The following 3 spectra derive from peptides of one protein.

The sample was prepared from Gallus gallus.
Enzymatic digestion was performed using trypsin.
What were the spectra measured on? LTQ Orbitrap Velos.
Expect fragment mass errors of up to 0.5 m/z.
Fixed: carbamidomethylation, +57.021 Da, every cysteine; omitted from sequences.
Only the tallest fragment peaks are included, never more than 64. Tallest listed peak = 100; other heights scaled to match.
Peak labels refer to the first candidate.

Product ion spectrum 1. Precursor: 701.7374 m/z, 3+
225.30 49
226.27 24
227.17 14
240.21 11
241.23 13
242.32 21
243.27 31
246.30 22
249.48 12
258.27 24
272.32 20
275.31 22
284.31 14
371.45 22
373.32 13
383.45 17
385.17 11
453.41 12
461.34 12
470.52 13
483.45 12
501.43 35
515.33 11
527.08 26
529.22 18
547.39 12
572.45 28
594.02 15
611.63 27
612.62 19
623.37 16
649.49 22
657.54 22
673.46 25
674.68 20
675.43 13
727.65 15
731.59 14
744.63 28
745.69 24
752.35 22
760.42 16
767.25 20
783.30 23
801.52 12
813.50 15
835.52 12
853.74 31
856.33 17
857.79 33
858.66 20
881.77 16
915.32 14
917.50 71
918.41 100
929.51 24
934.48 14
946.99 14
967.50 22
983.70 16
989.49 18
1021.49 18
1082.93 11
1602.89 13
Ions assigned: 275.31 [y2+], 501.43 [y4+], 983.70 [y8+], 760.42 [y13++], 917.50 [y16++], 967.50 [y17++], 835.52 [b8+], 1021.49 [b10+], 1602.89 [b15+], 915.32 [b17++], 258.27 [y2-NH3+], 242.32 [a3+ or y4-H2O++]
Suggested sequence: GLVPSMHLADVILKQPEKK
Probability: 99%
Other possibilities: n/a

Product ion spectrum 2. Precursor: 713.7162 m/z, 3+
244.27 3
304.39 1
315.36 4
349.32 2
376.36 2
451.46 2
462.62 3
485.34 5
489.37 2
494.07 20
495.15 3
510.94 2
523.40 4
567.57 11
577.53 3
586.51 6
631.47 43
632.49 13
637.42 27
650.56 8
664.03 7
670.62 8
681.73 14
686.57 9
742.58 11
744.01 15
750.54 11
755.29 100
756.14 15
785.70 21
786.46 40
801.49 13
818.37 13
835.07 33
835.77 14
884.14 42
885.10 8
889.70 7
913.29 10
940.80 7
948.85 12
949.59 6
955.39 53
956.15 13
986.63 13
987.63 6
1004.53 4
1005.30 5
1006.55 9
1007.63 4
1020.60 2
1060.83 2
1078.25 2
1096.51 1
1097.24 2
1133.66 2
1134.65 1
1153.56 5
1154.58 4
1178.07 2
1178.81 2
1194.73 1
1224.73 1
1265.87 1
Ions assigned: 244.27 [y2+], 315.36 [y3+], 485.34 [y5+], 586.51 [y6+], 742.58 [y8+], 889.70 [y9+], 986.63 [y10+], 494.07 [y10++], 1133.66 [y11+], 567.57 [y11++], 681.73 [y13++], 755.29 [y14++], 955.39 [y18++], 1020.60 [y19++], 631.47 [b6+], 1006.55 [b9+], 1153.56 [b10+], 577.53 [b10++], 913.29 [b17++], 948.85 [b18++], 750.54 [a7+], 632.49 [b6+ M+1], 987.63 [y10+ M+1], 1007.63 [b9+ M+1], 1134.65 [y11+ M+1], 1154.58 [b10+ M+1]
Suggested sequence: VMPFGVFVEFPFGVTGLAPK
Probability: 99%
Other possibilities: n/a

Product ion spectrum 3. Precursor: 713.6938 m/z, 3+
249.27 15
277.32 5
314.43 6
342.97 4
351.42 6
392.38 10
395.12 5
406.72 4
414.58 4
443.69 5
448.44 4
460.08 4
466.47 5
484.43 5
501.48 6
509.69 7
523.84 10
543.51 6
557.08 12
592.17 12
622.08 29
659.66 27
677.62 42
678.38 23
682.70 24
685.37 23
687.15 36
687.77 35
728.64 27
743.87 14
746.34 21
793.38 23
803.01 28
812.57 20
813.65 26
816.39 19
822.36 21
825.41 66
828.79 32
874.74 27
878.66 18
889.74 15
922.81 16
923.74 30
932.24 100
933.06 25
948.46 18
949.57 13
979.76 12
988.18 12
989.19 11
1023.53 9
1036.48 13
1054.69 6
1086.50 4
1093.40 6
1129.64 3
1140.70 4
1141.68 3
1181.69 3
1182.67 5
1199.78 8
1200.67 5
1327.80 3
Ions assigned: 448.44 [y4+], 878.66 [y8+], 1036.48 [y10+], 1199.78 [y11+], 1327.80 [y12+], 728.64 [y13++], 793.38 [y14++], 874.74 [y15++], 932.24 [y16++], 277.32 [b2+], 392.38 [b3+], 812.57 [b6+], 406.72 [b6++], 746.34 [b12++], 1182.67 [y11-NH3+], 1086.50 [b8-NH3+], 249.27 [a2+], 1200.67 [y11+ M+1]
Suggested sequence: YLDYEKKYGTTETVMAVK
Probability: 99%
Other possibilities: n/a

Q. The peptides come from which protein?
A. Protein RRP5 homolog (PDCD11, A0A8V0ZNQ3).